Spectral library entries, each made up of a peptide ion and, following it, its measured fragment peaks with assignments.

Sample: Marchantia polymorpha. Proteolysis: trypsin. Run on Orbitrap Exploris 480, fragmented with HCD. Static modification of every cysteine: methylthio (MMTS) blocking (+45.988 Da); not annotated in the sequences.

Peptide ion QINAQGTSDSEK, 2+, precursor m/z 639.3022
129.066 28
130.086 23 y1-NH3
147.113 46 y1
148.943 16
158.093 15
161.092 19
173.092 28
196.108 22
196.144 37
197.128 78
214.155 95 a2
219.432 20
224.138 22 b2-H2O
225.123 30 b2-NH3
242.150 21 b2
339.166 80 b3-NH3
363.186 23 y3
410.204 30 b4-NH3
420.140 61
429.146 24
430.522 17
455.660 23
541.191 20
565.250 37 y5
599.769 18
621.783 22
630.296 50 p-H2O++
666.293 21 y6
705.303 24 y7-H2O
723.312 100 y7
804.361 19
834.348 41 y8-NH3
851.376 20 y8
922.411 32 y9
1036.452 80 y10
Posterior probability: 99%

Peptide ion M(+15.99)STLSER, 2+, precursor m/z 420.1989
129.102 19
129.392 11
130.039 12
133.517 11
143.081 41
161.092 25 internal ST-CO
171.076 20 b2-CH4SO
175.118 56 y1
189.086 15 internal ST
218.882 12
235.074 14 b2
282.620 13
294.160 17 y5-H2O++
304.161 14 y2
313.253 12
328.671 14
370.190 12
375.727 14
391.192 98 y3
504.276 100 y4
587.313 45 y5-H2O
605.325 45 y5
651.314 28
692.357 46 y6
702.339 34
Posterior probability: 98%

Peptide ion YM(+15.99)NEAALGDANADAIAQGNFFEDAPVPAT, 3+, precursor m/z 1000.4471
120.065 2 y1
120.081 8 F immonium
133.086 15
136.075 4 Y immonium
141.102 38
147.113 2
155.070 2
169.097 64
169.133 24
173.092 9 y2-H2O
177.112 3
186.087 4
187.107 2
191.102 8 y2
197.128 10
200.103 3
230.081 6
233.149 3
244.093 2 internal GDA
254.150 6
262.085 2
267.148 2
270.145 29 y3-H2O
277.118 2
288.155 100 y3
311.106 5 b2
315.130 4 internal NEA
319.140 3 internal GNF
372.150 2 internal DANA
386.167 2 internal NEAA
389.218 3
391.128 2 internal M(+15.99)NE
392.145 3 internal FED
393.141 2
401.240 2
414.270 5
425.148 3 b3
430.172 3
462.166 2 internal M(+15.99)NEA
463.183 3 internal FEDA
484.277 5 y5
518.235 4
533.199 2
544.200 4
554.190 5 b4
577.239 2
580.203 2
589.261 9
590.264 10
615.236 3
619.260 2
625.228 5 b5
632.265 2 b6-CH4SO
651.244 3
657.281 3
668.266 2 a6
679.238 4 b6-NH3
696.265 9 b6
705.437 3
705.940 6
706.442 7
711.289 3
728.321 6
745.351 2 b7-CH4SO
764.331 3
781.358 2 a7
782.334 2
792.324 6 b7-NH3
799.355 3
809.349 9 b7
821.313 2
838.335 2
892.350 4
902.007 3
902.510 8
909.373 5
952.041 3
963.388 3 b9-H2O
980.411 2
981.402 5 b9
991.563 3
1052.434 3 b10
1086.649 5
1087.650 7
1199.733 2
1200.735 3
1237.514 2 b12
1406.557 3 b14-NH3
1408.869 2
1409.868 10
1410.871 23
1411.874 23
1423.576 4 b14
1424.580 4 b14 13C
1526.903 2
1536.657 2 b15
1582.923 3
1583.922 5
1586.864 3
1804.010 6
Posterior probability: 99%

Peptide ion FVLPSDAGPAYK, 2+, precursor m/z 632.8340
120.081 54 F immonium
129.054 4
129.065 5 internal AG
129.102 25 y1-H2O
130.086 6 y1-NH3
131.070 8
136.076 36 Y immonium
143.118 5
147.113 13 y1
149.080 8
155.081 5 internal GP
157.097 5 internal PS-CO
158.092 8
159.112 9
169.133 5
172.071 7
173.128 5
175.119 32
181.061 5
182.081 9
183.149 5 internal LP-CO
185.091 6 internal PS
185.165 15 internal VL-CO
187.107 5
187.144 7
191.117 5
197.128 5
199.071 5
199.107 7
200.139 4
201.086 6
201.123 6
205.107 3
211.144 4 internal LP
213.159 6 internal VL
215.139 8
217.081 8
219.149 92 a2
226.118 6 internal AGP
227.102 4
229.118 5
242.149 5
243.109 14
245.077 11
245.124 11
247.144 77 b2
258.145 5
262.151 43
272.172 27
276.134 4
297.155 5 internal AGPA
300.118 6 internal PSD
301.150 6
310.175 7 y2
313.113 4
315.129 4
327.130 4
344.157 4
362.134 4
372.151 10
374.167 7
399.187 3
422.239 4
426.198 3
443.186 4
445.202 5
453.221 44 y9++
468.208 4
478.266 12 y4
522.255 6
535.285 13 y5
568.271 4
578.257 5
591.273 4
596.265 9
598.256 9
606.325 16 y6
608.302 6
612.379 5
615.286 12
616.268 23
651.331 7
704.320 5 y7-NH3
707.374 9
721.350 13 y7
731.334 6
747.363 4
759.334 5
766.952 4
778.390 4
797.375 4
804.361 4
808.383 33 y8
820.447 4
837.392 4
851.391 5
887.424 4 y9-H2O
905.321 4
905.435 100 y9
1018.519 23 y10
Posterior probability: 99%